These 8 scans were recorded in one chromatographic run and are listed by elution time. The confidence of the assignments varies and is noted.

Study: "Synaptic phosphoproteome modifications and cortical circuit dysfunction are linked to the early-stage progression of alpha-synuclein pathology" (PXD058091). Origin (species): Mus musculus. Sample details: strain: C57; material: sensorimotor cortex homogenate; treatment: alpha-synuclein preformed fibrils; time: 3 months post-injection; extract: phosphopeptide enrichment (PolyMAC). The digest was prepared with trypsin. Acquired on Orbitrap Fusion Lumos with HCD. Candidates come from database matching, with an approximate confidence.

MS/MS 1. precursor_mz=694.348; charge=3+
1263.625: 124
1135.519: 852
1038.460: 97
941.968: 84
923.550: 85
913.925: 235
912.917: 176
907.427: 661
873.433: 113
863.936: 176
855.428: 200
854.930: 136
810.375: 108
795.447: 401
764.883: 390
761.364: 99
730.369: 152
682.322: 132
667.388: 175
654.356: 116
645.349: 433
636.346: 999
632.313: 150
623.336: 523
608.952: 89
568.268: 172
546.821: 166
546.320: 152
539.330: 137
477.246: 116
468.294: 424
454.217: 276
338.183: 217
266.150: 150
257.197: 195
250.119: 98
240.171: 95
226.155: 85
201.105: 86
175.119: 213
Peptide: KKPTS(ph)PVKPMPQNTEYR
Match confidence: 0.98
Also possible: none
Ion assignments: 1135.519 y9; 907.427 y7; 764.883 y13-H3PO4²⁺; 454.217 y7²⁺; 338.183 y2; 175.119 y1; 257.197 b2; 863.936 y15-H3PO4²⁺; 912.917 y15²⁺; 568.268 y4; 730.369 y12²⁺; 632.313 y10²⁺; 682.322 y5; 1263.625 y10; 810.375 y6; 1038.460 y8; 240.171 b2-NH3; 608.952 y15³⁺; 226.155 int KP

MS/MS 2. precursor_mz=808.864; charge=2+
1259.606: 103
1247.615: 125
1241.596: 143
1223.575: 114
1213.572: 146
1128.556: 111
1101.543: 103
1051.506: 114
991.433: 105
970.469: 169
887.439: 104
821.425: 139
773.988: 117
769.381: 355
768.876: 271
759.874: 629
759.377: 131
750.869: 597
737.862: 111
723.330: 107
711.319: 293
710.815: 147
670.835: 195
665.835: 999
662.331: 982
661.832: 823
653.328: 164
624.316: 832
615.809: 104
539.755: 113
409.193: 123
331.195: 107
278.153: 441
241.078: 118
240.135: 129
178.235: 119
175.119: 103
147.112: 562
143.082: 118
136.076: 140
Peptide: TST(ph)PVRSPGGSTMMK
Match confidence: 0.90
Also possible: none
Ion assignments: 665.835 y13-H3PO4²⁺; 624.316 y12²⁺; 759.874 p-H3PO4²⁺; 147.112 y1; 278.153 y2; 711.319 y7; 1241.596 b13-H3PO4; 1247.615 y12; 409.193 y3; 1051.506 y10; 615.809 y12-NH3²⁺

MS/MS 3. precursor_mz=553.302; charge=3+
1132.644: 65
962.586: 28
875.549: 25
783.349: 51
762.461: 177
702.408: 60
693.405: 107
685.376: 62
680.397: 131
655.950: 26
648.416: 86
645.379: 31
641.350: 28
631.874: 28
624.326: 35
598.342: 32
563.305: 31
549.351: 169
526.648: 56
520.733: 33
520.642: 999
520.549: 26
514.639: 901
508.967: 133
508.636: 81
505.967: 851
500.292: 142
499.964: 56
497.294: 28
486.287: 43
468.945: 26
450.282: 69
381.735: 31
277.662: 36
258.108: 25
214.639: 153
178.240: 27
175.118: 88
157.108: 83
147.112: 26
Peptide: RPPVVVNLSTS(ph)PRR
Match confidence: 0.95
Also possible: none
Ion assignments: 520.642 p-H3PO4³⁺; 762.461 b7; 549.351 b5; 214.639 y3²⁺; 693.405 b13-H3PO4²⁺; 175.118 y1; 648.416 b6; 157.108 y1-H2O; 450.282 b4; 1132.644 b11-H3PO4; 685.376 y6-H3PO4; 702.408 y13-H3PO4²⁺; 783.349 y6; 598.342 y5-H3PO4; 381.735 b7²⁺; 962.586 b9; 497.294 y4-H3PO4; 875.549 b8

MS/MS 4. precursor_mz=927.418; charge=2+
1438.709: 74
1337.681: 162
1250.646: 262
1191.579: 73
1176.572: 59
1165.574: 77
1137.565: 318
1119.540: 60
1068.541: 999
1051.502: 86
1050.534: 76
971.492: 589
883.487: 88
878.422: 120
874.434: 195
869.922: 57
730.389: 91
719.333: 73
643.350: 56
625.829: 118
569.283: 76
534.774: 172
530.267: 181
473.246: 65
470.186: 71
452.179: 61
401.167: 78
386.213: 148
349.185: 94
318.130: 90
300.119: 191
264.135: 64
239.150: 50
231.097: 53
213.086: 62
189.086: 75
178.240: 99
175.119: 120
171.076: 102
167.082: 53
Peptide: TSETSIS(ph)PPGSSIGSPNR
Match confidence: 0.99
Also possible: none
Ion assignments: 1068.541 y11; 971.492 y10; 1137.565 y12-H3PO4; 1250.646 y13-H3PO4; 874.434 y9; 300.119 b3-H2O; 530.267 y5; 534.774 y11²⁺; 1337.681 y14-H3PO4; 386.213 y3; 878.422 p-H3PO4²⁺; 175.119 y1; 625.829 y13-H3PO4²⁺; 171.076 b2-H2O; 730.389 y7; 318.130 b3; 1051.502 y11-NH3; 401.167 b4-H2O; 1050.534 y11-H2O; 569.283 y12-H3PO4²⁺; 189.086 b2; 1438.709 y15-H3PO4; 473.246 y4; 213.086 int ET-H2O; 643.350 y6; 231.097 int ET

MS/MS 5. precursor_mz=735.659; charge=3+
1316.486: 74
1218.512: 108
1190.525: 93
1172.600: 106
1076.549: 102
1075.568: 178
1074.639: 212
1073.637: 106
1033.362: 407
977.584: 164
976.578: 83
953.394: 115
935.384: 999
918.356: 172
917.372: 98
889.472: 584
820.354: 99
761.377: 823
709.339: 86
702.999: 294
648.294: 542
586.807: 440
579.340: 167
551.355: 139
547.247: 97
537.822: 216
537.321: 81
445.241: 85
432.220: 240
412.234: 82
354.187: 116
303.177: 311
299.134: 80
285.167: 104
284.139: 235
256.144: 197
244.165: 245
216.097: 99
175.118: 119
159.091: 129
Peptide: RQS(ph)SSYEDPWKITDEQR
Match confidence: 0.50
Also possible: RQSS(ph)SYEDPWKITDEQR - 0.25; RQSSS(ph)YEDPWKITDEQR - 0.20
The fragments leave the site open.
Ion assignments (top candidate): 935.384 b8-H3PO4; 761.377 y6; 889.472 y7; 648.294 y5; 586.807 y9²⁺; 1033.362 b8; 303.177 y2; 702.999 p-H3PO4³⁺; 432.220 y3; 284.139 int PW; 256.144 int PW-CO; 159.091 Imm-W; 175.118 y1; 354.187 b3-H3PO4; 1218.512 b10-H3PO4; 1172.600 y9; 285.167 b2; 820.354 b7-H3PO4; 547.247 y4; 445.241 y7²⁺; 412.234 int PWK; 1316.486 b10

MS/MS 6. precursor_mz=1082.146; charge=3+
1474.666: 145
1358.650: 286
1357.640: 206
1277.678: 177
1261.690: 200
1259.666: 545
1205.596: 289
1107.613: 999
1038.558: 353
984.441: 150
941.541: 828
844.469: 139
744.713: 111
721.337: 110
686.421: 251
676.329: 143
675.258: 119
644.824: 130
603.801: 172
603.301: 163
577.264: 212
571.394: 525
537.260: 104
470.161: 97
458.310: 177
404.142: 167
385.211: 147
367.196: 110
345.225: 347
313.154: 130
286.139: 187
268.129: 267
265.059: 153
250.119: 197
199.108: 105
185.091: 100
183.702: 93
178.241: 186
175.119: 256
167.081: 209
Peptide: DTSS(ph)NDINGGVEPTPSTVSTPS(ph)PSADLLGLR
Match confidence: 0.15
Also possible: DTS(ph)SNDINGGVEPTPSTVSTPS(ph)PSADLLGLR - 0.10; DTSSNDINGGVEPTPSTVST(ph)PS(ph)PSADLLGLR - 0.10; DT(ph)SSNDINGGVEPTPSTVSTPS(ph)PSADLLGLR - 0.05; other - 0.60
The fragments leave the site open.
Ion assignments (top candidate): 1107.613 y11-H3PO4; 941.541 y9; 571.394 y5; 345.225 y3; 1205.596 y11; 268.129 int GVE-H2O; 175.119 y1; 686.421 y6; 167.081 int PS-H2O; 286.139 int GVE; 458.310 y4; 603.801 y11²⁺ iso1; 603.301 y11²⁺; 265.059 int PS(ph); 385.211 int PSTV; 644.824 y12-H2O²⁺; 199.108 int PT; 185.091 int PS

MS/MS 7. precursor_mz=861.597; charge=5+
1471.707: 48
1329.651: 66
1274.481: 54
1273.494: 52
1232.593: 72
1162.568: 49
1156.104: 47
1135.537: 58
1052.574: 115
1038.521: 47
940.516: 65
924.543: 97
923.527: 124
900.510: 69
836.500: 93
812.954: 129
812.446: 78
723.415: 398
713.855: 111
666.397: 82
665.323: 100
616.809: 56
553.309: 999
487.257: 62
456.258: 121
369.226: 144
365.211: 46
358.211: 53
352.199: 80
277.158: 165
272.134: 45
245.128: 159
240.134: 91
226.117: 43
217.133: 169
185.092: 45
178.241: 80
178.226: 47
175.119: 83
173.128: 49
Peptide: GSLDSDNDDEKDPQHS(ph)SNATHHADKIPFLESLGLPSPPR
Match confidence: 0.15
Also possible: GSLDSDNDDEKDPQHSS(ph)NATHHADKIPFLESLGLPSPPR - 0.15; GS(ph)LDSDNDDEKDPQHSSNATHHADKIPFLESLGLPSPPR - 0.15; GSLDS(ph)DNDDEKDPQHSSNATHHADKIPFLESLGLPSPPR - 0.10; other - 0.45
The fragments leave the site open.
Ion assignments (top candidate): 553.309 y5; 723.415 y7; 217.133 int PF-CO; 277.158 y5²⁺; 245.128 int PF; 369.226 y3; 923.527 y9; 456.258 y4; 1052.574 y10; 836.500 y8; 240.134 b3-H2O; 175.119 y1; 666.397 y6; 352.199 y3-NH3; 487.257 int PFLE; 358.211 int IPF; 185.092 int PS; 226.117 int PQ

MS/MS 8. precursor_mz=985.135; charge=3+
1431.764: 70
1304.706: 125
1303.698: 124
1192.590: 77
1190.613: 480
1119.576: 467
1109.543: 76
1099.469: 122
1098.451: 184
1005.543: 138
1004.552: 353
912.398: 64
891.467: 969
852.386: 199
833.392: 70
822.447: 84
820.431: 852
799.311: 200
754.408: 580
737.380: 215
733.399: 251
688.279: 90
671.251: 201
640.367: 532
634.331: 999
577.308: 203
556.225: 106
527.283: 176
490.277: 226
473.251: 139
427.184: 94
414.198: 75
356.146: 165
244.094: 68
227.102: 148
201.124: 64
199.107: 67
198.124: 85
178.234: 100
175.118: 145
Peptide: S(ph)KTDLLNPEEAEDQLADIASVGSPFAR
Match confidence: 0.70
Also possible: SKT(ph)DLLNPEEAEDQLADIASVGSPFAR - 0.30
The fragments leave the site open.
Ion assignments (top candidate): 634.331 y6; 891.467 y9; 820.431 y8; 754.408 b7-H3PO4; 640.367 b6-H3PO4; 1190.613 y12; 1119.576 y11; 1004.552 y10; 733.399 y7; 490.277 y4; 577.308 y5; 671.251 int PEEAED; 852.386 b7; 527.283 b5-H3PO4; 356.146 int PEE; 227.102 int PE; 175.118 y1; 473.251 y4-NH3; 1304.706 y13 iso1; 1303.698 y13; 556.225 int PEEAE; 427.184 int PEEA; 198.124 b2-H3PO4; 1109.543 b10-H3PO4; 414.198 b4-H3PO4; 1431.764 y14; 244.094 int DQ; 199.107 int PE-CO